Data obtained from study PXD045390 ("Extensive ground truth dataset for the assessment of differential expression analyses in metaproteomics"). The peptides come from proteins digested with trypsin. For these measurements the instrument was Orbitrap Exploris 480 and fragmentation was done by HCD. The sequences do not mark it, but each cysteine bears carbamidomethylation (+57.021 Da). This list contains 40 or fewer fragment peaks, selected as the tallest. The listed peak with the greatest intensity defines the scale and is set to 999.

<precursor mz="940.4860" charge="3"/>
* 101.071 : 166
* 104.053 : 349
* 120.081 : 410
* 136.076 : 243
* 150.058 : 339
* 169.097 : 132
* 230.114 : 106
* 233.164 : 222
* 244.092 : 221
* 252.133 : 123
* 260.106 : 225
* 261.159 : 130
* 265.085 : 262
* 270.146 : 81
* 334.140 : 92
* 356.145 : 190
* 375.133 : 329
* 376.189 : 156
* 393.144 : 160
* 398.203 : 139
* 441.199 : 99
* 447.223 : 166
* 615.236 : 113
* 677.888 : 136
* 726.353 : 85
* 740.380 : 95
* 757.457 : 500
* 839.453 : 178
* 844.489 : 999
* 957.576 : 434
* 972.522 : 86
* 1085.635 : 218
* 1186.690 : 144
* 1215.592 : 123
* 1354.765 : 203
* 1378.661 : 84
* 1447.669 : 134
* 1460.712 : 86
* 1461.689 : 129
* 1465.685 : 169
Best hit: IPDDISVVGFGDYSPATQISPALTTVR (90%)
Modified residues: none | Formula: C126H199N31O42 | Error: -1.0 ppm | Intensity explained: 60% | Bond coverage: 11 of 26 | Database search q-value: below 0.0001 | Precursor neutral mass: 2818.436 Da
Matched peaks: 757.457 = y7, 844.489 = y8, 957.576 = y9, 1085.635 = y10, 1186.690 = y11, 1354.765 = y13, 677.888 = y13(2+), 441.199 = b4, 740.380 = b7, 839.453 = b8, 1215.592 = b12, 1378.661 = b13, 1465.685 = b14, 1447.669 = b14-H2O, 169.097 = int. PA, 230.114 = int. TQ, 252.133 = int. PAT-H2O, 270.146 = int. PAT, 398.203 = int. PATQ, 101.071 = immonium Q, 120.081 = immonium F, 136.076 = immonium Y